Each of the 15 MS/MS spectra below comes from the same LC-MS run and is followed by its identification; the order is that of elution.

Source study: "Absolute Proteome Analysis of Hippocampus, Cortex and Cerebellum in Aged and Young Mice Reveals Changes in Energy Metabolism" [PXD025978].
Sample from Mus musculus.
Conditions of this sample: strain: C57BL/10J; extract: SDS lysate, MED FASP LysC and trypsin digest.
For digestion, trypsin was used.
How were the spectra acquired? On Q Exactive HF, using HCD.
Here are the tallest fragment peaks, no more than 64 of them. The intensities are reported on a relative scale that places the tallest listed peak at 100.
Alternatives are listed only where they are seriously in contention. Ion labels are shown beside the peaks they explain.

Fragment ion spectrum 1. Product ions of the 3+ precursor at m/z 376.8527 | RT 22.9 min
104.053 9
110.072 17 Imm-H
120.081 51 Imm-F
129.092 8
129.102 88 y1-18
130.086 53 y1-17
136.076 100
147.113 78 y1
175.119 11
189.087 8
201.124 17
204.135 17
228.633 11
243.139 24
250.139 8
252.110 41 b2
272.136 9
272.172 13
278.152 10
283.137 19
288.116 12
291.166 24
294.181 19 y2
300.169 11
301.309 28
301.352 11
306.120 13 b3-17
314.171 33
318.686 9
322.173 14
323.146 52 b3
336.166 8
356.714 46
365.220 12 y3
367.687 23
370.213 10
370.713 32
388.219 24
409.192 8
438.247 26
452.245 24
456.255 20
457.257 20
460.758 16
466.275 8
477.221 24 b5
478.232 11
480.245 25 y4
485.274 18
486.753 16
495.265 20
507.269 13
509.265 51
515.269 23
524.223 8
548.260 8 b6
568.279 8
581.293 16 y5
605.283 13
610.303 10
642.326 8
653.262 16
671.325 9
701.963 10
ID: NHAPGATDAFK (near certain, 99%)
Mods: none; Calculated mass: 1127.5360 Da; Cleavages seen: 8 of 10; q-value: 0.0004; Order not shown by the fragments: N1-H2, P4-G5

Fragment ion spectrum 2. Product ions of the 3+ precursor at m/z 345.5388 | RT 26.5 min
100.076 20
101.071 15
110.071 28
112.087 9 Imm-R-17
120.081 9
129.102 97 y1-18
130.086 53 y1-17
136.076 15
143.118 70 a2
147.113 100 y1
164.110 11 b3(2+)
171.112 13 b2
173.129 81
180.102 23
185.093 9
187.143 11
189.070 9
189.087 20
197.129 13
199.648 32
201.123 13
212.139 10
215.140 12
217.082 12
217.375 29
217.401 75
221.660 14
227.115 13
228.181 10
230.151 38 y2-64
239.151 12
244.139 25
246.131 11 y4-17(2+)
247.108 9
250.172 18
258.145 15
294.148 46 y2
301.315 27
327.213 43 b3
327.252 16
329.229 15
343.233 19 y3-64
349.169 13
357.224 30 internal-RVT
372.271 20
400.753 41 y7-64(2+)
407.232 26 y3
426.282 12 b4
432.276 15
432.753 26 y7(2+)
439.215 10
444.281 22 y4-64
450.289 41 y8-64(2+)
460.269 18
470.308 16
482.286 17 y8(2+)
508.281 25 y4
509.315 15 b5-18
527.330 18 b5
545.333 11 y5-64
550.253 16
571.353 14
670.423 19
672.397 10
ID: AVRVTTLM[+15.9949]K (near certain, 99%)
Mods: oxidation on M8; Calculated mass: 1033.5954 Da; Cleavages seen: 8 of 8; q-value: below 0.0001; Order not shown by the fragments: none

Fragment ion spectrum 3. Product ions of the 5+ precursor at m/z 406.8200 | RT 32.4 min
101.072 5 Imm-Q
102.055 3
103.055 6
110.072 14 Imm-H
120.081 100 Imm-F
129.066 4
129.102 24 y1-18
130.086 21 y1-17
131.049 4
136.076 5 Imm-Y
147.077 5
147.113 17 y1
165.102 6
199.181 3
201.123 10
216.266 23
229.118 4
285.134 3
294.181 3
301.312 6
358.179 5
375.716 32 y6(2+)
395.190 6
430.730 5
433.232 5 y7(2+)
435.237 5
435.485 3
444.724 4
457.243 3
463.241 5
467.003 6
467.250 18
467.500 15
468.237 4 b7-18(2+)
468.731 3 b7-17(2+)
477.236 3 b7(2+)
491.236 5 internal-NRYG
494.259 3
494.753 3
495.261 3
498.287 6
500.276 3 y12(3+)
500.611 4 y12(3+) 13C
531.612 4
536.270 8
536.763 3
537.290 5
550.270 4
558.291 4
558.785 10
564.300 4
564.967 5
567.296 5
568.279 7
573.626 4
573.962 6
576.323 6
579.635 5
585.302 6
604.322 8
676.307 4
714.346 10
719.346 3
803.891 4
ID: FQQQHRQVLDNRYGLK (very likely, 90%)
Mods: none; Calculated mass: 2029.0606 Da; Cleavages seen: 5 of 15; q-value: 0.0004; Order not shown by the fragments: F1-Q4, H5-Q7, V8-L9, N11-L15

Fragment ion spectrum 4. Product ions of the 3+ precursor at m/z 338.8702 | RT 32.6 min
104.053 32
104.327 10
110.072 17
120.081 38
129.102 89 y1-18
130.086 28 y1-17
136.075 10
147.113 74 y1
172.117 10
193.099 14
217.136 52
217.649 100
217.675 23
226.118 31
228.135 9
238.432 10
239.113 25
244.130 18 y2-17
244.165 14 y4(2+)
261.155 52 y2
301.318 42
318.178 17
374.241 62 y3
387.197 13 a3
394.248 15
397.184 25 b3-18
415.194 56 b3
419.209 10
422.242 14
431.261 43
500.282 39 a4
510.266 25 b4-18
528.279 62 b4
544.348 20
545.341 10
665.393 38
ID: ERELILNK (near certain, 99%)
Mods: none; Calculated mass: 1013.5869 Da; Cleavages seen: 5 of 7; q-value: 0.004; Order not shown by the fragments: E1-E3

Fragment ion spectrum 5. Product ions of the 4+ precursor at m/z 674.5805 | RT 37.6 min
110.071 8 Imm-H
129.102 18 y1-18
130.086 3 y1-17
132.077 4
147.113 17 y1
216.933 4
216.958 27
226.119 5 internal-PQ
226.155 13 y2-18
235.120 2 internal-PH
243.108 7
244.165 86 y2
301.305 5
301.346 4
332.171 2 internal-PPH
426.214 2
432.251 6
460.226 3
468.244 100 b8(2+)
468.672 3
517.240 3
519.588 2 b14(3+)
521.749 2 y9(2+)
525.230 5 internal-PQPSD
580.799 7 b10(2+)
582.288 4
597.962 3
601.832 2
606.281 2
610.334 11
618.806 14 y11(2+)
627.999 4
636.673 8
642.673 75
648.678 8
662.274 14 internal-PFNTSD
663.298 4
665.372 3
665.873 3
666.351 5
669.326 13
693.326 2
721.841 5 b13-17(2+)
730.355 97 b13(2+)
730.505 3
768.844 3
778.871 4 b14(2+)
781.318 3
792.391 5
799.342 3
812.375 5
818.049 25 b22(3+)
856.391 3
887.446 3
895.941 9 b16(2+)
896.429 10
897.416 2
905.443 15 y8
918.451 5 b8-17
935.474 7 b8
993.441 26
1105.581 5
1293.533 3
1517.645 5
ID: RGQQRPPDPQPSDPPHPFNTSDPK (very likely, 90%)
Mods: none; Calculated mass: 2694.2899 Da; Cleavages seen: 8 of 23; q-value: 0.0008; Order not shown by the fragments: R1-D8, P9-Q10, P11-D13, P17-D22

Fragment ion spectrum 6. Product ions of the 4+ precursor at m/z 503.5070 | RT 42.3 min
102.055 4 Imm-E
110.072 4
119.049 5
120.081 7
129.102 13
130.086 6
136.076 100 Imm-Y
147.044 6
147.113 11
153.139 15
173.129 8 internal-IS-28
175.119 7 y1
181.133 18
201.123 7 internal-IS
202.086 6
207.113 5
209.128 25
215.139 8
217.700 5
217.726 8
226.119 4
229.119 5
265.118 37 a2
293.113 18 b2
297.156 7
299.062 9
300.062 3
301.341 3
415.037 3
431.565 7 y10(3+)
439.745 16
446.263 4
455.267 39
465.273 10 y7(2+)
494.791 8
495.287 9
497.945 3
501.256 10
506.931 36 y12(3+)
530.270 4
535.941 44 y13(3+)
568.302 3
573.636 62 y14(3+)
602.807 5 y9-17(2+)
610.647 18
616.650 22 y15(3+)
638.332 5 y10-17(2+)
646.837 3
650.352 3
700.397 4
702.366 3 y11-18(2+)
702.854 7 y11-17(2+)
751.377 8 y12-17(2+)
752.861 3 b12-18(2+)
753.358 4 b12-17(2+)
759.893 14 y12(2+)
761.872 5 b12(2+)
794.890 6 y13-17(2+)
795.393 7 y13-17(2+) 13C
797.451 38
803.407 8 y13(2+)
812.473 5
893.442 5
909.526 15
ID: YEISPEAYERRQNTVR (very likely, 95%)
Mods: none; Calculated mass: 2009.9919 Da; Cleavages seen: 8 of 15; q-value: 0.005; Order not shown by the fragments: P5-E6, A7-E9, R10-Q12, N13-V15

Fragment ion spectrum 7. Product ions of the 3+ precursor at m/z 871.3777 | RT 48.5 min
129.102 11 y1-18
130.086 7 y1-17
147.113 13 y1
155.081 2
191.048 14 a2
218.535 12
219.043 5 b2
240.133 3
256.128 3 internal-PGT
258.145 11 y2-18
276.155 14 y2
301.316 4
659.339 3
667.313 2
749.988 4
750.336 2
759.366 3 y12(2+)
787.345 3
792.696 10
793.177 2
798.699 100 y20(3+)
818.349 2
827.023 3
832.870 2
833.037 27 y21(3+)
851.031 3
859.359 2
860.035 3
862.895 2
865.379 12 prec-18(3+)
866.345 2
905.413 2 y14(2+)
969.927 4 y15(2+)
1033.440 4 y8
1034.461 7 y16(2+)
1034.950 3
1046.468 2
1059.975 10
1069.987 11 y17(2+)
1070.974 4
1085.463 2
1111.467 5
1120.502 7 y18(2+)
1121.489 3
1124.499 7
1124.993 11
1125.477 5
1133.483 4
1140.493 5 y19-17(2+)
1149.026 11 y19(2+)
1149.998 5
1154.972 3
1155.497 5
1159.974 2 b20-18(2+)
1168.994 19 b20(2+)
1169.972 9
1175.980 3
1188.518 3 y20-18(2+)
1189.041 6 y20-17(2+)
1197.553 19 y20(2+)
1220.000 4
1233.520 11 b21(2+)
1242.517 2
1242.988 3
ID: DCPGTAEEYERATRYNYTSEEK (near certain, 99%)
Mods: none; Calculated mass: 2611.1133 Da; Cleavages seen: 12 of 21; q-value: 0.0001; Order not shown by the fragments: Y9-E10, R11-R14, Y15-E20

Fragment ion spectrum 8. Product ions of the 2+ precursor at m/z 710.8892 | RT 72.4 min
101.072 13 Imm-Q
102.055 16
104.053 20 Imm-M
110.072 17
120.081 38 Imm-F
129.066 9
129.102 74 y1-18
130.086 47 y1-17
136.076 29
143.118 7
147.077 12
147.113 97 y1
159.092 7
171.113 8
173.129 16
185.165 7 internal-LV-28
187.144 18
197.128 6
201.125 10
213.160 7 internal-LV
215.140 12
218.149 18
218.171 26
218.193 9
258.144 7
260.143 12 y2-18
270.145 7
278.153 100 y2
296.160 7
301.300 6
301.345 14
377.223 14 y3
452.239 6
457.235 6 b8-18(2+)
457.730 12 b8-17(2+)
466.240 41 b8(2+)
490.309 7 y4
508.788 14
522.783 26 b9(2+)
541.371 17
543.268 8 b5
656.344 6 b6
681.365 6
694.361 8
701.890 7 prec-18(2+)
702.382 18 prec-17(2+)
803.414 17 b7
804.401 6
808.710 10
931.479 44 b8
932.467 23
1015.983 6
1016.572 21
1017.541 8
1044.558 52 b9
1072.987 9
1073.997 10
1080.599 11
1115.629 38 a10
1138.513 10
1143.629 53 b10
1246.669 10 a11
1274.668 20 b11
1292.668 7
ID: ASNNRLFQLVMK (near certain, 99%)
Mods: none; Calculated mass: 1419.7657 Da; Cleavages seen: 7 of 11; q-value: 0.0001; Order not shown by the fragments: A1-R5

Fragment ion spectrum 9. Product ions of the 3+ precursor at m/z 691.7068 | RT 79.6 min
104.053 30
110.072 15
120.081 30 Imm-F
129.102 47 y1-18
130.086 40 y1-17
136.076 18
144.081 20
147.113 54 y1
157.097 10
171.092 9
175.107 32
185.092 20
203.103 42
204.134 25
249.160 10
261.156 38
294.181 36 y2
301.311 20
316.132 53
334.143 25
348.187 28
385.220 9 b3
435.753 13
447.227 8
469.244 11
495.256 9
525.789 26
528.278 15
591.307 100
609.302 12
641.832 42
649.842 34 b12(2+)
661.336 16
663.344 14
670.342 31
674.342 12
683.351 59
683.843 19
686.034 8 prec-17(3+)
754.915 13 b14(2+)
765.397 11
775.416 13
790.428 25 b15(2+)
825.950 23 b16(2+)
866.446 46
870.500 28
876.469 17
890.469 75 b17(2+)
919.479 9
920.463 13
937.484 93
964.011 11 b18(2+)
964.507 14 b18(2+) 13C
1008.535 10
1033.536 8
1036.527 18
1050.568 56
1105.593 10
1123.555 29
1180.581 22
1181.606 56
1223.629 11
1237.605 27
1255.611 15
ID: RLDATALERASNPLAAEFK (very likely, 90%)
Mods: none; Calculated mass: 2072.1015 Da; Cleavages seen: 7 of 18; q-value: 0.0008; Order not shown by the fragments: R1-D3, A4-N12, P13-L14

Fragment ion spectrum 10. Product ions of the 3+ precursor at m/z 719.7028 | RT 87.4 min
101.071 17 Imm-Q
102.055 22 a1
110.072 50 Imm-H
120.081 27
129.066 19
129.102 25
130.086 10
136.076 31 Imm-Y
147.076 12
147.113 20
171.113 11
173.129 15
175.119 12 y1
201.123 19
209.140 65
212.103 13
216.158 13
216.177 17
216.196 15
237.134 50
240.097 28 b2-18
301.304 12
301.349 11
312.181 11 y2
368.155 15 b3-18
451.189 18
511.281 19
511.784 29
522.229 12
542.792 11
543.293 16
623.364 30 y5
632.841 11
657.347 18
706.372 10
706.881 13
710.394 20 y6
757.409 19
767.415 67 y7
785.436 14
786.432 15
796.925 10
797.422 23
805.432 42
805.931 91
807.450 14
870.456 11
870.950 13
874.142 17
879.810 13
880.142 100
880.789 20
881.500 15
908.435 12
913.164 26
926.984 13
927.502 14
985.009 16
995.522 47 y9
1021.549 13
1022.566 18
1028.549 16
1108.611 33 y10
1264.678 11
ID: EQQTAYNTLLDLGSPTLHR (very likely, 90%)
Mods: none; Calculated mass: 2156.0862 Da; Cleavages seen: 7 of 18; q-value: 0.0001; Order not shown by the fragments: E1-L9, D11-L12, P15-L17

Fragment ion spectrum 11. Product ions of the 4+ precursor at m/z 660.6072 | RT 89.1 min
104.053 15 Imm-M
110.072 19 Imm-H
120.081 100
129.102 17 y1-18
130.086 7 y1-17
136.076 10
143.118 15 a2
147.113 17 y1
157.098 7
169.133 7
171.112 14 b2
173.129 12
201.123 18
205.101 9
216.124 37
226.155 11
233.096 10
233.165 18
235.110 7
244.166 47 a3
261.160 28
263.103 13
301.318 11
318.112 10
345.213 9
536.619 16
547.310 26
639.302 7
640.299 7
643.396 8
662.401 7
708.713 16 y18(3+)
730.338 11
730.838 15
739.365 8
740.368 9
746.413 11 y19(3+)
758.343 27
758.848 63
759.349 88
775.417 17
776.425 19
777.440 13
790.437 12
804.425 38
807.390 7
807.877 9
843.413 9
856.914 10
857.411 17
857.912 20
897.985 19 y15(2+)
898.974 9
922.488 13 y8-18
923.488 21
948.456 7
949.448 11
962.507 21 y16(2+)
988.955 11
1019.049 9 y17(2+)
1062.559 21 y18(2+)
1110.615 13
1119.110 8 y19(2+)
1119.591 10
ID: VATMLSLESELQRLQEVSGHQRK (very likely, 90%)
Mods: none; Calculated mass: 2638.3861 Da; Cleavages seen: 7 of 22; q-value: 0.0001; Order not shown by the fragments: V1-A2, T3-M4, S9-R22

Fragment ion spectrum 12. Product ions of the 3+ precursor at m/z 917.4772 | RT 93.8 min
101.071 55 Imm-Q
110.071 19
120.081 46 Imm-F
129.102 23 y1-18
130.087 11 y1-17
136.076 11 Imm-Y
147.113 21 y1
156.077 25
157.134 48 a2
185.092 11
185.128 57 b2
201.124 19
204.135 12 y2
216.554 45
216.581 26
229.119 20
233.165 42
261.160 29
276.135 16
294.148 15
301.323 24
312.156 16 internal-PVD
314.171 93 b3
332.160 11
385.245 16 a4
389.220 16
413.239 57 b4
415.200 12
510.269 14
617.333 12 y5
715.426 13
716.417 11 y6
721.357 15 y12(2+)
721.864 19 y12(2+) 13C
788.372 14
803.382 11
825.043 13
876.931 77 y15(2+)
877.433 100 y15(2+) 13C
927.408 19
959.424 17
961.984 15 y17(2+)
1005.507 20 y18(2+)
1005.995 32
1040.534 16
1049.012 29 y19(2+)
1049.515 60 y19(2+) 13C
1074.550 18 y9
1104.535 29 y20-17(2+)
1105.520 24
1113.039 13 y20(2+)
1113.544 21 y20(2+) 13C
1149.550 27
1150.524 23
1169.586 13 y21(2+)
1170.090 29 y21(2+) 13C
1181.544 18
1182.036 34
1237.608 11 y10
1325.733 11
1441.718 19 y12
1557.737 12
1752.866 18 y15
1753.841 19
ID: AIEVLQSSGLPVDGFYTQEVRQEGK (very likely, 90%)
Mods: none; Calculated mass: 2749.3923 Da; Cleavages seen: 15 of 24; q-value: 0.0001; Order not shown by the fragments: A1-I2, G9-L10, P11-D13, G14-F15, T17-E19, R21-E23

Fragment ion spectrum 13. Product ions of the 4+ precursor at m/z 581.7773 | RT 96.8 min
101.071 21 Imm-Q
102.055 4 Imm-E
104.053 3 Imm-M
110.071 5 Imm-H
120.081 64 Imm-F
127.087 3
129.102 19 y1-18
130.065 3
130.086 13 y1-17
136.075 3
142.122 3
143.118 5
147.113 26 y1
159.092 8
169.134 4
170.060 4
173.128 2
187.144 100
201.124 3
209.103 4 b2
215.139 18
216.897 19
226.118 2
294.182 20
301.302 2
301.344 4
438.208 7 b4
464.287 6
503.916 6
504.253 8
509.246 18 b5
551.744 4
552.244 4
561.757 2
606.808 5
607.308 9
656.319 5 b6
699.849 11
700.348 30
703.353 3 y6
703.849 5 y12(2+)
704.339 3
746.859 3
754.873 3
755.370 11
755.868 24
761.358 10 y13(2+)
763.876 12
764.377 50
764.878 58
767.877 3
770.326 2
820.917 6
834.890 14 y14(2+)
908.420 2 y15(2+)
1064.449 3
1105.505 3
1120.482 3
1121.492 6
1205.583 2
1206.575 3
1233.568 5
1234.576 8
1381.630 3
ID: HATQAFFDCLRAEMEEANIK (very likely, 90%)
Mods: none; Calculated mass: 2323.0725 Da; Cleavages seen: 8 of 19; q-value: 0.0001; Order not shown by the fragments: H1-A2, T3-Q4, C9-M14, E15-I19

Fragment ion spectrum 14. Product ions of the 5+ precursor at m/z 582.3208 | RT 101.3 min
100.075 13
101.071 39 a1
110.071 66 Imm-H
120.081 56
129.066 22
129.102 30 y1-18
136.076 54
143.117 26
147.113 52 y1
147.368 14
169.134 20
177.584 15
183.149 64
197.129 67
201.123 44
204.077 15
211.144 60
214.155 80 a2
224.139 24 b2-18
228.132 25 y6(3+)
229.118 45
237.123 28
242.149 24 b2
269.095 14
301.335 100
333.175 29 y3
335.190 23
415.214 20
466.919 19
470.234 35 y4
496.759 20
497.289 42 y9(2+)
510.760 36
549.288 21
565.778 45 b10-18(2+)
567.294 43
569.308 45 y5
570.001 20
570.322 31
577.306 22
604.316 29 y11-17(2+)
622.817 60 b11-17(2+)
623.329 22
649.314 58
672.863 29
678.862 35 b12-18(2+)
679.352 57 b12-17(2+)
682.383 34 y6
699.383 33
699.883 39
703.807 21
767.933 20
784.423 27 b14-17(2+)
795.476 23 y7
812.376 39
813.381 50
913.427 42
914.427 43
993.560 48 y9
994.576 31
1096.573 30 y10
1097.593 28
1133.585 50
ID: QLPEGNICRHLLPLVQCPTLIVHGEK (very likely, 90%)
Mods: none; Calculated mass: 2906.5623 Da; Cleavages seen: 9 of 25; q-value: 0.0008; Order not shown by the fragments: Q1-L2, P3-Q16, P18-T19, G24-E25
Looks chimeric with: VELFGLGITYDQASTK, 3+, precursor 581.31. Ions: b2 229.118, y3 335.190, y6 649.314, y7 812.376, y8 913.427

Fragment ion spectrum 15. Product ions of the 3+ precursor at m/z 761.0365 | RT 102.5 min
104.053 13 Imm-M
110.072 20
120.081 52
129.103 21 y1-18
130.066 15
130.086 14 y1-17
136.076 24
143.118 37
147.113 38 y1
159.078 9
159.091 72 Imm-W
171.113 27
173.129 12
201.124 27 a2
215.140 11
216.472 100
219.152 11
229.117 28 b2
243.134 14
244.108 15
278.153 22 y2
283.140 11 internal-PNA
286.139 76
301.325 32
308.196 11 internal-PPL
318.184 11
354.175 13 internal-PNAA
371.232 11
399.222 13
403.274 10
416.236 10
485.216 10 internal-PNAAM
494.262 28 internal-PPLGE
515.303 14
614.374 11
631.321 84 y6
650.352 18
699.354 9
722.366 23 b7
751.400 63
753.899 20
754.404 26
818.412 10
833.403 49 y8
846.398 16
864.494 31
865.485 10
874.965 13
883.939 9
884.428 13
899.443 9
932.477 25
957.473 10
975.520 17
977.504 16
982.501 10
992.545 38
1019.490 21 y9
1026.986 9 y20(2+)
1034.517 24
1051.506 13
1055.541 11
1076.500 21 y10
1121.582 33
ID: VEPPLGEPEGSLGWAMPNAAMK (very likely, 90%)
Mods: none; Calculated mass: 2280.0919 Da; Cleavages seen: 8 of 21; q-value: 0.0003; Order not shown by the fragments: V1-E2, P3-E7, P8-L12, A15-M16, P17-A20